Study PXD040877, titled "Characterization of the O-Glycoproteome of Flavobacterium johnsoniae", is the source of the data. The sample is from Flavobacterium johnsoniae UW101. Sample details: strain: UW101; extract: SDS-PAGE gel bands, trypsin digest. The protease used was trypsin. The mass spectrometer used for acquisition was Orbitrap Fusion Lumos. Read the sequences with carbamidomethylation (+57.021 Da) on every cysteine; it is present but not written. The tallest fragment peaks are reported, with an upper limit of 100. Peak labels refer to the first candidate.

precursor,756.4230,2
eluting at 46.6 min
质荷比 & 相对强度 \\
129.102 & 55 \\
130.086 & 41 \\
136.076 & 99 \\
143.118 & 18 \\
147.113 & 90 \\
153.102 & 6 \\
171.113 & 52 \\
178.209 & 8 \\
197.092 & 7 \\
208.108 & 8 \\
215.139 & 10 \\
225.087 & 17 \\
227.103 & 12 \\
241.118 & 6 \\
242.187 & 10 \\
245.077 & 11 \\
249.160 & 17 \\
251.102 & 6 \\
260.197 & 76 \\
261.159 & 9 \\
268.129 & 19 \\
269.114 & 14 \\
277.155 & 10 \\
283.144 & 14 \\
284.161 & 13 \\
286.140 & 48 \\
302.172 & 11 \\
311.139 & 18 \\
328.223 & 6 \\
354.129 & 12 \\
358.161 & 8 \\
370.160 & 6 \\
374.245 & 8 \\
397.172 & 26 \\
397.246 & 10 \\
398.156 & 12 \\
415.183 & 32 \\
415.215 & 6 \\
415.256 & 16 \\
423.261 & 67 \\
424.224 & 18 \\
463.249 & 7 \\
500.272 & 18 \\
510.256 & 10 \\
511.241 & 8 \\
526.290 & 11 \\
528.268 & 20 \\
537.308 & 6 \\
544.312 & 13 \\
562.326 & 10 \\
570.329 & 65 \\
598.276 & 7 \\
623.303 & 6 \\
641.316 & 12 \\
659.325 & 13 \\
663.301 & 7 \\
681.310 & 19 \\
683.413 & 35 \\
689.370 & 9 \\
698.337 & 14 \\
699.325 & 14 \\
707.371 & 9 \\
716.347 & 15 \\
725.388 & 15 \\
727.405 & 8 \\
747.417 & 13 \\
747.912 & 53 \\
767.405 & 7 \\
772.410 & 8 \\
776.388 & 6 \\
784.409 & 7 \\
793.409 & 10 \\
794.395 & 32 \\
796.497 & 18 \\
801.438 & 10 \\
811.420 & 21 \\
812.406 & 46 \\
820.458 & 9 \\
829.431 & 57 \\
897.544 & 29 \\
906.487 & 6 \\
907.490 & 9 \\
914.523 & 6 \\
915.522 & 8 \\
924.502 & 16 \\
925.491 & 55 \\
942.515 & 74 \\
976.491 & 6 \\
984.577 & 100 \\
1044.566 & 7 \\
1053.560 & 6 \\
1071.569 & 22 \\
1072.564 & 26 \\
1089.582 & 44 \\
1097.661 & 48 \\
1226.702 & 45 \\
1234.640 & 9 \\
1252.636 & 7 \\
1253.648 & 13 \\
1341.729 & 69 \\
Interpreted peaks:
| m/z | ion |
|---|---|
| 147.113 | y1 +K |
| 260.197 | y2 +I |
| 423.261 | y3 +Y |
| 570.329 | y4 +F |
| 683.413 | y5 +L |
| 796.497 | y6 +L |
| 897.544 | y7 +T |
| 984.577 | y8 +S |
| 1097.661 | y9 +L |
| 1226.702 | y10 +E |
| 1341.729 | y11 +D |
| 171.113 | b1 +(+42.01)-K |
| 286.140 | b2 +D |
| 415.183 | b3 +E |
| 528.268 | b4 +L |
| 716.347 | b6 +ST |
| 829.431 | b7 +L |
| 415.215 | b7^2+ |
| 942.515 | b8 +L |
| 1089.582 | b9 +F |
| 1252.636 | b10 +Y |
| 129.102 | y1-18 |
| 130.086 | y1-17 |
| 242.187 | y2-18 |
| 268.129 | b2-18 |
| 269.114 | b2-17 |
| 397.172 | b3-18 |
| 398.156 | b3-17 |
| 510.256 | b4-18 |
| 511.241 | b4-17 |
| 598.276 | b5-17 |
| 698.337 | b6-18 |
| 699.325 | b6-17 |
| 811.420 | b7-18 |
| 812.406 | b7-17 |
| 924.502 | b8-18 |
| 925.491 | b8-17 |
| 463.249 | b8-17^2+ |
| 1071.569 | b9-18 |
| 1072.564 | b9-17 |
| 1234.640 | b10-18 |
| 143.118 | a1 |
| 500.272 | a4 |
| 801.438 | a7 |
| 914.523 | a8 |
| 747.417 | parent-18^2+ |
| 747.912 | parent-17^2+ |
| 215.139 | TL internal |
| 245.077 | DE internal |
| 249.160 | YI-28 internal |
| 261.159 | LF internal |
| 277.155 | YI internal |
| 283.144 | FY-28 internal |
| 284.161 | LST-18 internal |
| 302.172 | LST internal |
| 311.139 | FY internal |
| 328.223 | TLL internal |
| 358.161 | DEL internal |
| 374.245 | LLF internal |
| 415.256 | LSTL internal |
| 424.224 | LFY internal |
| 537.308 | LLFY internal |
| 136.076 | Y immonium |
Match: (+42.01)-KDELSTLLFYIK (probable)
Modified residues: acetylation on the N-terminus
Calculated mass: 1510.8283 Da
Bonds covered: 11 of 11